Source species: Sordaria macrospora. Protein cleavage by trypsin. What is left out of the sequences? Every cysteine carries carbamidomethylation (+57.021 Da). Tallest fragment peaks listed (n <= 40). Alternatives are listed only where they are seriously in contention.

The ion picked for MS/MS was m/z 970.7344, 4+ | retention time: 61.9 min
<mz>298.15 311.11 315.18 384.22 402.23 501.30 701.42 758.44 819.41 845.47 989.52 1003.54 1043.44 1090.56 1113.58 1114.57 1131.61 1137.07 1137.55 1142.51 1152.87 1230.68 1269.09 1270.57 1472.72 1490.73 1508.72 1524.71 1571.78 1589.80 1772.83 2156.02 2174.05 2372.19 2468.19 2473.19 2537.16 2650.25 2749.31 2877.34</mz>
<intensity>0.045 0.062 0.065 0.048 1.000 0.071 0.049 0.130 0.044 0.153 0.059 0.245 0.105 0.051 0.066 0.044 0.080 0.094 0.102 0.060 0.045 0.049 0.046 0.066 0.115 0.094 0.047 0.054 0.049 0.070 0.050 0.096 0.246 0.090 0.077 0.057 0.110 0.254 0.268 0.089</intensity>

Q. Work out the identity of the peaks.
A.
402.23	y(4)
501.30	y(5) +V
701.42	y(7) +SL
758.44	y(8) +G
845.47	y(9) +S
1003.54	y(11) +GT
1131.61	y(12) +Q
1230.68	y(13) +V
2174.05	y(21)
1137.07	y(22) 2+ +V
2372.19	y(23) +V
2473.19	y(24) +T
315.18	b(2) +WK
819.41	b(7)
989.52	b(9) +GL
1090.56	b(10) +T
1508.72	b(14)
2156.02	b(20)
2537.16	b(23) +EHD
1269.09	b(23) 2+
2650.25	b(24) +I
2749.31	b(25) +V
2877.34	b(26) +Q
384.22	y(4)-H2O
1113.58	y(12)-H2O
1114.57	y(12)-NH3
298.15	b(2)-NH3
1490.73	b(14)-H2O
1589.80	b(15)-H2O

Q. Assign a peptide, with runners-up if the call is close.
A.
- WKVGQGYGLTETSTVVCTTSEHDIVQGTSGSLVPGTK [very strong, 99%]

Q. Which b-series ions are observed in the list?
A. b2, b7, b9, b10, b14, b20, b23, b24, b25 and b26.

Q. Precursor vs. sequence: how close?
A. m/z (calc) = 970.7322; error = +2.3 ppm.

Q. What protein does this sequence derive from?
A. Phenylacetyl-CoA ligase (SMACR_01356, A0A8S8ZUW7), residues 349 to 385.

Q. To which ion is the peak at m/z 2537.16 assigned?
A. m/z 2537.16 is identified as b(23), representing the first 23 residues (WKVGQGYGLTETSTVVCTTSEHD), charge 1+.